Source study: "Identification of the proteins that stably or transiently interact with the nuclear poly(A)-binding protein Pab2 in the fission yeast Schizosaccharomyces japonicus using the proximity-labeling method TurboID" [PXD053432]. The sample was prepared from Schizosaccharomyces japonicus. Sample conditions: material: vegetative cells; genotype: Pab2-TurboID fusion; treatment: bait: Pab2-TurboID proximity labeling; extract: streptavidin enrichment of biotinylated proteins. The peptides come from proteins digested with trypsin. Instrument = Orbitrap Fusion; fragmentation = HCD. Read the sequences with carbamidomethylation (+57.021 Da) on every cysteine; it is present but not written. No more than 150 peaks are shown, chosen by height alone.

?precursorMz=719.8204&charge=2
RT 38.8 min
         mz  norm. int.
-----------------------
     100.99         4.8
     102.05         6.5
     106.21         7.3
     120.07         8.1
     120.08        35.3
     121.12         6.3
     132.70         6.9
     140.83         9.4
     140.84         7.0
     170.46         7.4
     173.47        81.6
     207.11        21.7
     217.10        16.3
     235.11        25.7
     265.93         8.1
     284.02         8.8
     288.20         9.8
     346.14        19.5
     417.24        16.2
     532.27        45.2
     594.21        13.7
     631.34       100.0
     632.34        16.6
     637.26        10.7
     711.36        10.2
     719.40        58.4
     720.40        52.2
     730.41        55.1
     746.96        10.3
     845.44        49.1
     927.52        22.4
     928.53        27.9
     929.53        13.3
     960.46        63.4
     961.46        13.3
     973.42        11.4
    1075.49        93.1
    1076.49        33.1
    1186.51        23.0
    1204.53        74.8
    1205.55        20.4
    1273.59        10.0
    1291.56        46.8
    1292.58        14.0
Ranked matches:
* FSEDDDVVDEIR (99%)
PTMs: none | Precursor error: +0.2 ppm | Bond coverage: 10 of 11 | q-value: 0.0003 | Protein match: Ran GAP Rna1 (rna1, B6K6R2) | Position in protein: 315-326 | Order not fixed by the main ion series: I11-R12
Peak annotations: 288.20 [y2] | 417.24 [y3] | 532.27 [y4] | 631.34 [y5] | 730.41 [y6] | 845.44 [y7] | 960.46 [y8] | 1075.49 [y9] | 1204.53 [y10] | 1291.56 [y11] | 235.11 [b2] | 594.21 [b5] | 217.10 [b2-H2O] | 346.14 [b3-H2O] | 207.11 [a2] | 102.05 [E immonium] | 120.08 [F immonium] | 961.46 [y8+i] | 1076.49 [y9+i]